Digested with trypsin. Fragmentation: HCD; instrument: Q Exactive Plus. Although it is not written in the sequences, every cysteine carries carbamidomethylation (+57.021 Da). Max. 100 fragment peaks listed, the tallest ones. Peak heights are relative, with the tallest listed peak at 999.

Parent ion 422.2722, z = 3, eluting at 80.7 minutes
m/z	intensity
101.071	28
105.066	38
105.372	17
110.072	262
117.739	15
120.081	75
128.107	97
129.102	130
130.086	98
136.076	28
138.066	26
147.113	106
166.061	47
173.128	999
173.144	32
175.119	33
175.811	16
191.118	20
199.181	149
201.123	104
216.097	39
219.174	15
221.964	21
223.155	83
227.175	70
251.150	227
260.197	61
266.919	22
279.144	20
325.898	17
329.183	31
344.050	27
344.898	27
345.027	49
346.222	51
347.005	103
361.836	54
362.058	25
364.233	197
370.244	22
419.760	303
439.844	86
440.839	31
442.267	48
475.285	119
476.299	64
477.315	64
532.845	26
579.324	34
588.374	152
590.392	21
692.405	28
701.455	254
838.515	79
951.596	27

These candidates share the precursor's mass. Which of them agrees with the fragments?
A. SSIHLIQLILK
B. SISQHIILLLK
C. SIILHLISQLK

C
Matching b and y ions: 2 for A, 4 for B and 11 for C.

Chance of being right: 99%
Matched peaks: 101.071 [Imm-Q], 110.072 [Imm-H], 129.102 [y1-H2O], 130.086 [y1-NH3], 147.113 [y1], 173.128 [a2], 199.181 [II-CO internal], 201.123 [b2], 216.097 [SQ internal], 223.155 [LH-CO internal], 227.175 [II internal], 251.150 [LH internal], 260.197 [y2], 329.183 [ISQ internal], 364.233 [ILH internal], 370.244 [y3-H2O], 419.760 [y7^2], 442.267 [LISQ internal], 475.285 [y4], 476.299 [y8^2], 477.315 [IILH internal], 532.845 [y9^2], 588.374 [y5], 701.455 [y6], 838.515 [y7], 951.596 [y8]